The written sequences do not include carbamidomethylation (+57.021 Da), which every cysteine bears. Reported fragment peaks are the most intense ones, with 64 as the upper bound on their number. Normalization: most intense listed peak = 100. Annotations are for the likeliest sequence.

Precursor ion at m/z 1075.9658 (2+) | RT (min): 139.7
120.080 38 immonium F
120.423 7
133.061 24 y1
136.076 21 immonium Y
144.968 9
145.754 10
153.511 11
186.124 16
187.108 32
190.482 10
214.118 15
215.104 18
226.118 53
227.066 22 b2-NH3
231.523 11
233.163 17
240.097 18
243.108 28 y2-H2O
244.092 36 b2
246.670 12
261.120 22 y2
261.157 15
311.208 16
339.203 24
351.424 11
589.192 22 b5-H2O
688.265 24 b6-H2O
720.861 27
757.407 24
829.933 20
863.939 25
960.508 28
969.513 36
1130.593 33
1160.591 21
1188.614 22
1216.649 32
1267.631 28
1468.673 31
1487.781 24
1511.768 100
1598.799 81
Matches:
1. ENM(ox)TDVIQDFEYFLEQN [60%]
2. anything else [40%]
Observed mass: 2149.917 Da

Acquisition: organism=Staphylococcus aureus. Enzyme used for proteolysis: trypsin. Instrument: Orbitrap Fusion Lumos.